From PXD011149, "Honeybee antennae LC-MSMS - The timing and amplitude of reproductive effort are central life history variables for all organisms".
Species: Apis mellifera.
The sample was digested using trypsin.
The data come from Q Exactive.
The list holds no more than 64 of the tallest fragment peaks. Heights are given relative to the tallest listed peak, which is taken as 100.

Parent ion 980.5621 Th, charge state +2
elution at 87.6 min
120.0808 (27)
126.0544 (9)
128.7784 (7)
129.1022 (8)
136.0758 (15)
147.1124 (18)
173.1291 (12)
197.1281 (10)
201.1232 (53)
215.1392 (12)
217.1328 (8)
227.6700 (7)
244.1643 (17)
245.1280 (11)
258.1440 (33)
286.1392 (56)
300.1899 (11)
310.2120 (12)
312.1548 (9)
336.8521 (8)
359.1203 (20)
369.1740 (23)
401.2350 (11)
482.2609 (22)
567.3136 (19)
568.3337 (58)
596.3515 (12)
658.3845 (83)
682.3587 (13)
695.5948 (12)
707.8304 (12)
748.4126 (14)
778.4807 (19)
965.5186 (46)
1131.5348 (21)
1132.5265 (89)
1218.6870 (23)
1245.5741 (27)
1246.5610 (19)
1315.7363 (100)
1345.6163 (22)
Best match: SIVTPFPPLTEPIPNLPK, fairly confident
Mods: none | Precursor mass error: +0.8 ppm | Share of listed intensity explained: 44%
Assigned peaks: 120.0808 -> imm F | 129.1022 -> y1-H2O | 147.1124 -> y1 | 173.1291 -> a2 | 201.1232 -> b2 | 244.1643 -> y2 | 300.1899 -> b3 | 401.2350 -> b4 | 568.3337 -> y5 | 658.3845 -> y12²⁺ | 778.4807 -> y7 | 1218.6870 -> y11 | 1315.7363 -> y12